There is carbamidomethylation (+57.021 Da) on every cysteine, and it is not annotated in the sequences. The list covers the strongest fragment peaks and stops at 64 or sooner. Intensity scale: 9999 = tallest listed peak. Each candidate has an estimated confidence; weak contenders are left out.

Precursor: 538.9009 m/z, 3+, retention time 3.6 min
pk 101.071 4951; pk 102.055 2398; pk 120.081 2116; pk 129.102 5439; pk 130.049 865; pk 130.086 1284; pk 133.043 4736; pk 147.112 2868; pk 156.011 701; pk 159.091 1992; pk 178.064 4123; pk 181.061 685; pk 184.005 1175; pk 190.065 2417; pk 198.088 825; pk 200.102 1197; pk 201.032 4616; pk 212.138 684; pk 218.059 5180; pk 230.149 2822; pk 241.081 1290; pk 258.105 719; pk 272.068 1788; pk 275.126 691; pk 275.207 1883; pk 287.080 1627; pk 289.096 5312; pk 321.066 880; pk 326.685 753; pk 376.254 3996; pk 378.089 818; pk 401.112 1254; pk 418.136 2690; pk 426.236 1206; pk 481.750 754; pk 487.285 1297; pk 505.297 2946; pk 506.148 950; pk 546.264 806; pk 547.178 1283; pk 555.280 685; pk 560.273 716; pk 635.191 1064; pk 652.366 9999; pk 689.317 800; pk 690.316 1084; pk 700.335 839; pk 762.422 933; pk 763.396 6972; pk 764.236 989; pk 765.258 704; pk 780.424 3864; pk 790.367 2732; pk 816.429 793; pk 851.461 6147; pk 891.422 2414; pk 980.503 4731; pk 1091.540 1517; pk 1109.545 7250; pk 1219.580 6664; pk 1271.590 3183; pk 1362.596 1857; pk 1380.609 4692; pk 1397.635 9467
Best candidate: GCCQEEAQFETKK
How sure: high
Formula: C65H103N19O25S2
Calculated monoisotopic mass: 1613.6814 Da
Error: -0.3 ppm
Matched intensity: 73%
Backbone bonds with an ion: 11 of 12
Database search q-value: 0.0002
Identified fragments: [(101.071, "imm Q"), (102.055, "imm E"), (120.081, "imm F"), (129.102, "y1-H2O"), (130.086, "y1-NH3"), (133.043, "imm C(cam)"), (147.112, "y1"), (190.065, "a2"), (200.102, "int. AQ"), (212.138, "int. TK-H2O"), (218.059, "b2"), (230.149, "int. TK"), (275.207, "y2"), (289.096, "int. CQ"), (321.066, "int. CC"), (326.685, "y5²⁺"), (376.254, "y3"), (378.089, "b3"), (418.136, "int. CQE"), (426.236, "y7²⁺"), (481.750, "y8-H2O²⁺"), (487.285, "y4-H2O"), (505.297, "y4"), (506.148, "b4"), (547.178, "int. CQEE"), (555.280, "y9²⁺"), (635.191, "b5"), (652.366, "y5"), (690.316, "y11-H2O²⁺"), (763.396, "y6-NH3"), (764.236, "b6"), (780.424, "y6"), (851.461, "y7"), (980.503, "y8"), (1091.540, "y9-H2O"), (1109.545, "y9"), (1380.609, "y11-NH3"), (1397.635, "y11")]

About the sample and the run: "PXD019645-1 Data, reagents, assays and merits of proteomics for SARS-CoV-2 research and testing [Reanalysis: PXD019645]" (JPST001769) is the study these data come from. Peptides were generated by digestion with trypsin. MS/MS acquired on Orbitrap Fusion Lumos.